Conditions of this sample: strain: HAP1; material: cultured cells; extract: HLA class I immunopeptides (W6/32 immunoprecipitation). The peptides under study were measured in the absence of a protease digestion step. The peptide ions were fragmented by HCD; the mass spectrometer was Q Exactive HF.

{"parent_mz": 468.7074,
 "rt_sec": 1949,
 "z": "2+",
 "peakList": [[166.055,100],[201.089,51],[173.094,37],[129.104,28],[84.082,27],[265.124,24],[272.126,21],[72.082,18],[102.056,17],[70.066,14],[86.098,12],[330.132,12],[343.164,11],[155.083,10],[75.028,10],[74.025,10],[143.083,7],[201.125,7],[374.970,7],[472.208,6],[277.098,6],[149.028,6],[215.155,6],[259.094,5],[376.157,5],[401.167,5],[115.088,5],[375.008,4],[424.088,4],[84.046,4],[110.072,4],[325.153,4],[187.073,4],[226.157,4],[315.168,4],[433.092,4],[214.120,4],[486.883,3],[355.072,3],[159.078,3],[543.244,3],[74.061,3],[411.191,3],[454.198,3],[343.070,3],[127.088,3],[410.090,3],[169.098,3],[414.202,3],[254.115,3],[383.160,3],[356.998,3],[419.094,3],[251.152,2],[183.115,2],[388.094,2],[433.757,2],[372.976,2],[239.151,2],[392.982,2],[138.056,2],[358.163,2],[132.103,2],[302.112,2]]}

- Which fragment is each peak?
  {"y1": 166.055, "b2": 201.089, "a2": 173.094, "y2": 265.124, "b3": 272.126, "immonium V": 72.082, "immonium E": 102.056, "AEE internal": 330.132, "b4": 343.164, "AA internal": 143.083, "y2-CH4SO": 201.125, "EE internal": 259.094, "y3-H2O": 376.157, "AAEE internal": 401.167, "AA-CO internal": 115.088, "immonium E-H2O": 84.046, "b4-H2O": 325.153, "a4": 315.168, "AAA internal": 214.120, "b6": 543.244, "b5": 414.202, "b3-H2O": 254.115, "EEV internal": 358.163}

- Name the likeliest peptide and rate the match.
  AEAAAEEVM[+15.9949] (confidence 99%)

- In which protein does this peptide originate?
  Nucleosome assembly protein 1-like 5 (NAP1L5, Q96NT1), residues 19 to 27.

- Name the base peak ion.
  The ion y1 gives the peak at m/z 166.055; it corresponds to the last residue (M), charge 1+.

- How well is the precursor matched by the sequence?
  The calculated m/z is 468.7026, so the error is +10.3 ppm.

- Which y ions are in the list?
  y1 and y2.